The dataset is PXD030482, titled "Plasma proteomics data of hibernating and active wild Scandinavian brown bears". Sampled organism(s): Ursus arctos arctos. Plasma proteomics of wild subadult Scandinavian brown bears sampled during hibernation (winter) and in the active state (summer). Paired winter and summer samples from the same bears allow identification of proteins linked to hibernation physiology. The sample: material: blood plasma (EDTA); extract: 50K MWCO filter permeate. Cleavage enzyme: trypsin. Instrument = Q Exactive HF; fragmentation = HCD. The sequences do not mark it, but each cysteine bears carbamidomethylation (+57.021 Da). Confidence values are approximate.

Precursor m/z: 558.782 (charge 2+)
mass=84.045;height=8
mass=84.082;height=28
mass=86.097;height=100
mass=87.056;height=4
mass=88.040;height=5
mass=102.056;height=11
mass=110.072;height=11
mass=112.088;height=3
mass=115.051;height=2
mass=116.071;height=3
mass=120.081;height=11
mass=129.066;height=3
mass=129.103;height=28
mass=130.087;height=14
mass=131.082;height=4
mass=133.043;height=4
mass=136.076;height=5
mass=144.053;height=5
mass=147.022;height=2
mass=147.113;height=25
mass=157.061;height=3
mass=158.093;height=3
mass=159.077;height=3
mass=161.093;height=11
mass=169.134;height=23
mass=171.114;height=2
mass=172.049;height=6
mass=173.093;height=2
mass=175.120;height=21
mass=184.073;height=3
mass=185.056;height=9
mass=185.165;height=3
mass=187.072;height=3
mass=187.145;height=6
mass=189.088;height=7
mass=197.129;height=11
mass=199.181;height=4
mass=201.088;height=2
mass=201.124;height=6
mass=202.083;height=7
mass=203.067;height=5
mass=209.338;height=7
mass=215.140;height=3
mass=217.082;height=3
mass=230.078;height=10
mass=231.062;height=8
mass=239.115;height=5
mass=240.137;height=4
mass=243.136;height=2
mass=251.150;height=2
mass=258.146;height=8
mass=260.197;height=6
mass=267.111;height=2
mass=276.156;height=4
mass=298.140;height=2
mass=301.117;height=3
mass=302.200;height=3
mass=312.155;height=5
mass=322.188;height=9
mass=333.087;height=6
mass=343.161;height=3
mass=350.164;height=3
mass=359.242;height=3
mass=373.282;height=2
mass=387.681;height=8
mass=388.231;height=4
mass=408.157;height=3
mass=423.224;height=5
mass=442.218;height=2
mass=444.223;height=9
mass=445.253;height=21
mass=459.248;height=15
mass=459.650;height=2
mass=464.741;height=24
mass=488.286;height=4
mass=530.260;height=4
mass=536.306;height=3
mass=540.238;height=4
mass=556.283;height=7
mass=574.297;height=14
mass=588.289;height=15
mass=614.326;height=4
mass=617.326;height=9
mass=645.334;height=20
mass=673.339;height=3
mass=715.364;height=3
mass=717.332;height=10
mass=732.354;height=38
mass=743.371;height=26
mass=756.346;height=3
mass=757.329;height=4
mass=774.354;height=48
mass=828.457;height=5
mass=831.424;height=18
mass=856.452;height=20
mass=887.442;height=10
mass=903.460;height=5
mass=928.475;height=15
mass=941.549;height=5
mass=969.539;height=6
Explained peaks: [(86.097, "imm(L/I)"), (732.354, "y6"), (464.741, "y8^2"), (175.120, "y1"), (831.424, "y7"), (928.475, "y8"), (102.056, "imm(E)"), (161.093, "a2"), (617.326, "y5"), (84.045, "imm(E-H2O)"), (258.146, "a3"), (189.088, "b2"), (88.040, "imm(D)"), (312.155, "internal-PVD"), (488.286, "y4"), (359.242, "y3"), (158.093, "y1-NH3"), (112.088, "imm(R-NH3)")]
Top hit: TSPVDEEALR, very high
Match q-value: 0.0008; Neutral mass: 1115.549 Da; Order taken from the database: T1-S2, A8-L9